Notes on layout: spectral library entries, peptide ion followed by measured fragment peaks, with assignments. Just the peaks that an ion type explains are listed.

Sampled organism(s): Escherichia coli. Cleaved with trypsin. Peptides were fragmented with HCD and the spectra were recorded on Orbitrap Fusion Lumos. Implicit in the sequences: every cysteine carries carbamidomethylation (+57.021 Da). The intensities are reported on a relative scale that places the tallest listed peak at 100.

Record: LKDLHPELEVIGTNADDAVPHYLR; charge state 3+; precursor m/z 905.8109
[
{242.187, 20%} (b2)
{343.194, 29%} (y5^2+)
{607.359, 18%} (b5)
{644.371, 12%} (b11^2+)
{685.382, 100%} (y5)
{686.342, 10%} (y12^2+)
{780.429, 10%} (b14^2+)
{784.449, 11%} (y6)
{815.948, 15%} (b15^2+)
{855.488, 11%} (y7)
{899.810, 12%} (parent-H2O^3+)
{900.142, 42%} (parent-NH3^3+)
{930.976, 12%} (b17^2+)
{966.492, 17%} (b18^2+)
{970.510, 12%} (y8)
{1016.029, 43%} (b19^2+)
{1055.042, 19%} (y19^2+)
{1085.544, 30%} (y9)
{1156.582, 13%} (y10)
{1174.653, 17%} (b10)
{1270.622, 18%} (y11)
{1428.693, 13%} (y13)
]
Match confidence: near certain

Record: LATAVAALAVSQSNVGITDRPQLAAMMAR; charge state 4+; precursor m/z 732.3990
[
{157.134, 5%} (a2)
{185.129, 6%} (b2)
{216.098, 4%} (int(SQ))
{456.283, 7%} (b5)
{527.321, 6%} (b6)
{572.809, 5%} (y10^2+)
{598.358, 11%} (b7)
{630.323, 5%} (y11^2+)
{680.847, 22%} (y12^2+)
{682.681, 6%} (y19^3+)
{693.431, 4%} (b8-H2O)
{711.443, 10%} (b8)
{715.705, 4%} (y20^3+)
{727.891, 4%} (parent-H2O^4+)
{728.143, 8%} (parent-NH3^4+)
{728.395, 11%} (parent-NH3^4+ isotope)
{737.389, 10%} (y13^2+)
{739.384, 5%} (y21^3+)
{764.469, 6%} (b9-H2O)
{765.900, 100%} (y14^2+)
{777.079, 4%} (y22^3+)
{782.479, 13%} (b9)
{815.435, 16%} (y15^2+)
{824.436, 4%} (y24^3+)
{872.456, 16%} (y16^2+)
{881.548, 9%} (b10)
{915.972, 27%} (y17^2+)
{980.001, 12%} (y18^2+)
{1015.008, 9%} (y19-NH3^2+)
{1023.518, 29%} (y19^2+)
{1073.052, 8%} (y20^2+)
{1108.571, 6%} (y21^2+)
]
Match confidence: near certain

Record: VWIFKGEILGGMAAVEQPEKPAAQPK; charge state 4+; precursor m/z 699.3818
[
{244.166, 13%} (y2)
{258.161, 16%} (a2)
{286.156, 39%} (b2)
{399.241, 11%} (b3)
{600.845, 12%} (b11^2+)
{611.354, 10%} (y6)
{611.827, 18%} (y11^2+)
{661.362, 35%} (y12^2+)
{666.365, 11%} (b12^2+)
{696.881, 78%} (y13^2+)
{701.884, 17%} (b13^2+)
{732.399, 100%} (y14^2+)
{797.919, 13%} (y15^2+)
{799.429, 18%} (y23^3+)
{826.430, 32%} (y16^2+)
{837.124, 74%} (y24^3+)
{854.941, 98%} (y17^2+)
{860.469, 13%} (b7)
{899.151, 11%} (y25^3+)
{911.483, 15%} (y18^2+)
{965.545, 24%} (y9)
{973.554, 39%} (b8)
{1086.638, 11%} (b9)
{1200.681, 21%} (b11)
]
Match confidence: near certain